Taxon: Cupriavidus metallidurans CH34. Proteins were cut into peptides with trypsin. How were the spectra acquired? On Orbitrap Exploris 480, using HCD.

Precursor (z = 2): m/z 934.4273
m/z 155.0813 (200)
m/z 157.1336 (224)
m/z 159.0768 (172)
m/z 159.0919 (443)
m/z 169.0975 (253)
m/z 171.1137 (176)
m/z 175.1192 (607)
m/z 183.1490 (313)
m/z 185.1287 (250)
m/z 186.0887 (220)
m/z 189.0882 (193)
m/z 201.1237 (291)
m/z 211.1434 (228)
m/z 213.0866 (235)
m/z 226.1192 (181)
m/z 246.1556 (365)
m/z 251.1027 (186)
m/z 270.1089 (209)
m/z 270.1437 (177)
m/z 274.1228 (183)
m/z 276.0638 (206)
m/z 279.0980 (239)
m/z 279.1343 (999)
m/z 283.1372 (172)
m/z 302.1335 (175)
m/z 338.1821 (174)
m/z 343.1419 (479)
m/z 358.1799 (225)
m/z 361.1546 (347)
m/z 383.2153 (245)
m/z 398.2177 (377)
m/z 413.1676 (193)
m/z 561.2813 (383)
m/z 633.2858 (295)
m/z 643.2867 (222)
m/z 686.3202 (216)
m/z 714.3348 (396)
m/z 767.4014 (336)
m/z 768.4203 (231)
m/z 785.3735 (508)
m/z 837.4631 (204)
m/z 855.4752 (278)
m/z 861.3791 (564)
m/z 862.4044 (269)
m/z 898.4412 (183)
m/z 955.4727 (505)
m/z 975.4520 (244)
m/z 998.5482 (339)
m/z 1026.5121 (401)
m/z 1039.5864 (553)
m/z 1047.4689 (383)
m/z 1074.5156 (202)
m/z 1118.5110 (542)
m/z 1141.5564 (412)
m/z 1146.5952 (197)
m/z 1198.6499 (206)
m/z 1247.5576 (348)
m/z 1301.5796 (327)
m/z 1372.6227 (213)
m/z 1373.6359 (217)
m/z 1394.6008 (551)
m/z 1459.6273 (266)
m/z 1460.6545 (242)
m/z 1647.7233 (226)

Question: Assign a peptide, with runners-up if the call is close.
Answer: IC(+57.02)SIFEAWGGADWEAR, 99%

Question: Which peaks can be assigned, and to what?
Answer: 159.0919 (Imm-W) | 175.1192 (y1) | 186.0887 (int. GGA) | 246.1556 (y2) | 274.1228 (b2) | 343.1419 (b3-H2O) | 361.1546 (b3) | 561.2813 (y4) | 861.3791 (y8) | 1047.4689 (y9) | 1118.5110 (y10) | 1247.5576 (y11) | 1394.6008 (y12)
Likely interfering peptide: FLHLSGISLAISTSAC(+57.02)DAGLAAMEHAR, charge 3, m/z 933.80; its peaks: 383.2153 (y3) | 398.2177 (b3) | 714.3348 (y6) | 785.3735 (y7) | 855.4752 (b8) | 1026.5121 (y10) | 1301.5796 (y12) | 1647.7233 (y16)